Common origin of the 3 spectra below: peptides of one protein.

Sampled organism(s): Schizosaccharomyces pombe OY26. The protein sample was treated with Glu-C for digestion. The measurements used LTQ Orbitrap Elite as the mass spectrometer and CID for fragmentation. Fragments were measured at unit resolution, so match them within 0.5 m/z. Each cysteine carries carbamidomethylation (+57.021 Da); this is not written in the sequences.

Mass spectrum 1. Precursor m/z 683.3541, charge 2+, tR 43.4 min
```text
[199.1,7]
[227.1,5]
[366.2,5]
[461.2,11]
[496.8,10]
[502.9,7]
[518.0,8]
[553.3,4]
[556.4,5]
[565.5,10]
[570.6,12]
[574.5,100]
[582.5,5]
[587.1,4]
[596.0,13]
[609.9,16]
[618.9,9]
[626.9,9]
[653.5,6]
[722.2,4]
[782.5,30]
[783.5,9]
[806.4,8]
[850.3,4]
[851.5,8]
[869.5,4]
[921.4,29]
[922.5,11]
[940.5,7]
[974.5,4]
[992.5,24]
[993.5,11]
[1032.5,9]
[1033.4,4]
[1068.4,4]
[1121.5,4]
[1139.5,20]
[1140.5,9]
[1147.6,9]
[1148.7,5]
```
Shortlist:
1. LIAKRAESYDAE, very strong
Marked peaks:
m/z 574.5: b10 2+
m/z 782.5: b7
m/z 1139.5: y10
m/z 609.9: b11 2+
m/z 570.6: y10 2+
m/z 783.5: b7 13C
m/z 626.9: y11 2+
m/z 1140.5: y10 13C
m/z 1147.6: b10
m/z 1032.5: b9
m/z 851.5: b8-H2O
m/z 199.1: a2
m/z 940.5: y8
m/z 653.5: b6
m/z 227.1: b2
m/z 582.5: b5
m/z 1148.7: b10 13C
m/z 1068.4: y9
m/z 1121.5: y10-H2O
m/z 869.5: b8
m/z 1033.4: b9 13C

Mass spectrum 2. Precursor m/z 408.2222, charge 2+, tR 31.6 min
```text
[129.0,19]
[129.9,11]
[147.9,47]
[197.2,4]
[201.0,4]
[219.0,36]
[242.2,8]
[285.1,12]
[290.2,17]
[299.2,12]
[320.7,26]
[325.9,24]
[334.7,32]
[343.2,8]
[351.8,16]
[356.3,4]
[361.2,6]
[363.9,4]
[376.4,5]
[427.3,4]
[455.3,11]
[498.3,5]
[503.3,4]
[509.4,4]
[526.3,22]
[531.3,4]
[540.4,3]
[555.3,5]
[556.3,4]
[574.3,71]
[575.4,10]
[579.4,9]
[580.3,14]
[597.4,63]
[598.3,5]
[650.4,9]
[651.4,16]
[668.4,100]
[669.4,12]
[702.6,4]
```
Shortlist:
1. QRVAAAAE, very strong
Marked peaks:
m/z 668.4: b7
m/z 597.4: b6
m/z 147.9: y1
m/z 219.0: y2
m/z 334.7: b7 2+
m/z 526.3: b5
m/z 290.2: y3
m/z 651.4: b7-NH3
m/z 580.3: b6-NH3
m/z 285.1: b2
m/z 299.2: b6 2+
m/z 455.3: b4
m/z 650.4: b7-H2O
m/z 579.4: b6-H2O
m/z 343.2: y4-H2O
m/z 361.2: y4
m/z 598.3: b6 13C
m/z 498.3: a5
m/z 531.3: y6
m/z 201.0: y2-H2O
m/z 509.4: b5-NH3
m/z 356.3: a3
m/z 427.3: a4

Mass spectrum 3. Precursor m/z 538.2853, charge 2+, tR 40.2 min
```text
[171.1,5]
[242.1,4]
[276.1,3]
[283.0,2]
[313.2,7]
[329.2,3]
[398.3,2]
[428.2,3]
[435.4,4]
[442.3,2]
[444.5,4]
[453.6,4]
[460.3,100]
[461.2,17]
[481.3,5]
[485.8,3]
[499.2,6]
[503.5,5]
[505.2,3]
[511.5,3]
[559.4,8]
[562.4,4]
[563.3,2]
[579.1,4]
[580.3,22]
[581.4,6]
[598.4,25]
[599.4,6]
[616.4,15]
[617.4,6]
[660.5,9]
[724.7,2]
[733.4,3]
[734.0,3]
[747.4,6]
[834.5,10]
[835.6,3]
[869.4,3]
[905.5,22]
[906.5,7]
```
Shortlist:
1. AVASSTVPSKE, very strong
Marked peaks:
m/z 460.3: y4
m/z 598.4: b7-H2O
m/z 905.5: y9
m/z 461.2: y4 13C
m/z 616.4: b7
m/z 834.5: y8
m/z 660.5: y6
m/z 559.4: y5
m/z 906.5: y9 13C
m/z 599.4: b7-H2O 13C
m/z 747.4: y7
m/z 499.2: b6-H2O
m/z 617.4: b7 13C
m/z 171.1: b2
m/z 242.1: b3
m/z 329.2: b4
m/z 276.1: y2
m/z 835.6: y8 13C
m/z 442.3: y4-H2O
m/z 398.3: b5-H2O

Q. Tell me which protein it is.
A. Large ribosomal subunit protein uL30C (rpl701, O60143).

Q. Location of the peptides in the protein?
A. AVASSTVPSKE (2-12), QRVAAAAE (33-40), LIAKRAESYDAE (51-62).

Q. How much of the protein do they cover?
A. 12% coverage, from 31 of 251 residues.